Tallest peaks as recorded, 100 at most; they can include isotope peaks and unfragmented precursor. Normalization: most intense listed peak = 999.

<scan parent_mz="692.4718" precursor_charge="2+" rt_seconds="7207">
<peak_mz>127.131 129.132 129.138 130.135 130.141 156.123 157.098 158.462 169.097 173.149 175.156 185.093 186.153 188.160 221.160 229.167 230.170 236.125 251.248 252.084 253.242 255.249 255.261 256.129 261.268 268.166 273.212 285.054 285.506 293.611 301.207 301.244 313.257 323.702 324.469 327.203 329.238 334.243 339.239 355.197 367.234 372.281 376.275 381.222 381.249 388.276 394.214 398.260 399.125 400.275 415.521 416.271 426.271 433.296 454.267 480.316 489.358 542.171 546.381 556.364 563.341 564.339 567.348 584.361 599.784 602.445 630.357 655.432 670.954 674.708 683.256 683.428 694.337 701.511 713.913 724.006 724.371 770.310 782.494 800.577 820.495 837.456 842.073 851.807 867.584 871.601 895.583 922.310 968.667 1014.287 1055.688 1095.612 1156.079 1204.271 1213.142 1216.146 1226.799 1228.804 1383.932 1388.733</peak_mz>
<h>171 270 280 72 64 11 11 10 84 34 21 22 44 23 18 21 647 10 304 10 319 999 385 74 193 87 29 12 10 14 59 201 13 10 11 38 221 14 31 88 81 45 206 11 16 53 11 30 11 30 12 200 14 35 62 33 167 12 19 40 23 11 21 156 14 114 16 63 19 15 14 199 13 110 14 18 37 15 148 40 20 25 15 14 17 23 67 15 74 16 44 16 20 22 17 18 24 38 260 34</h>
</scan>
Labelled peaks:
127.131  tag reporter
129.132  tag reporter
129.138  tag reporter
130.135  tag reporter
130.141  tag reporter
230.170  whole tag
256.129  internal-SPA
268.166  internal-PAV
301.244  a1+
329.238  b1+
355.197  internal-SPAV
367.234  internal-PAVV
376.275  y1+
388.276  a2+
398.260  b2-H2O+
416.271  b2+
480.316  internal-PAVVI
489.358  y2+
556.364  a4+
584.361  b4+
602.445  y3+
655.432  a5+
683.428  b5+
701.511  y4+
782.494  b6+
800.577  y5+
867.584  a7+
895.583  b7+
968.667  y7+
1055.688  y8+
1383.932  parent+
Suggested sequence: (+229.16)-VSPAVVIIK(+229.16)
Reliability: high
Other possibilities: nothing close
Precursor mass error: +1.7 ppm
Explained intensity: 54%
Backbone bonds with an ion: 7 of 8
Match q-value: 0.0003
Protein: allantoinase (A0A3Q2G0D7)

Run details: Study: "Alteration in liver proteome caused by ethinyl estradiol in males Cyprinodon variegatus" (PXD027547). The sample material stems from Cyprinodon variegatus. The sample: run type: fraction series; material: liver; sex: male; TMT mix: 5 ethinyl estradiol 100 ng/L pools and 5 solvent control (DMSO) pools; time: 7 days exposure. Digestion: trypsin. MS/MS acquired on LTQ Orbitrap Elite.